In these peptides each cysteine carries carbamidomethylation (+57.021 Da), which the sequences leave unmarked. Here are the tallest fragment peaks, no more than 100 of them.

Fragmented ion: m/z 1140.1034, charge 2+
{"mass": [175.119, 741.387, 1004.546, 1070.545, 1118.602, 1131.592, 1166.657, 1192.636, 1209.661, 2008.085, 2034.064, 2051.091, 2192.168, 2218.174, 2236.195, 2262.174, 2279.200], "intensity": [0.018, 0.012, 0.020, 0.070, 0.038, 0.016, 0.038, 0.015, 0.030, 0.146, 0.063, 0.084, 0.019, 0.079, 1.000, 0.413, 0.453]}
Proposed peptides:
* LDLAGRDLTDYLMK[+43.0058]ILTER: 0.35
Neutral mass: 2278.192 Da
Fragment assignments: y1 = 175.12; b7 = 741.39; b10 = 1070.55; p-NH3^2 = 1131.59; y9-NH3 = 1192.64; y9 = 1209.66; y17-NH3 = 2034.06; y17 = 2051.09; p = 2279.20

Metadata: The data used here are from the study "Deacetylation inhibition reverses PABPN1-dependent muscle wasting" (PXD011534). Sample origin: Mus musculus. The study asks how reduced PABPN1 levels cause muscle wasting by comparing proteome and acetylome of mouse muscles expressing shRNA against PABPN1 with control muscles. Acetylated peptides were enriched with anti-acetyl-lysine beads and analysed alongside total proteomes. Sample details: genotype: PABPN1 knockdown (shRNA); extract: acetyl-lysine peptide enrichment. The digesting enzyme was trypsin. What were the spectra measured on? Q Exactive.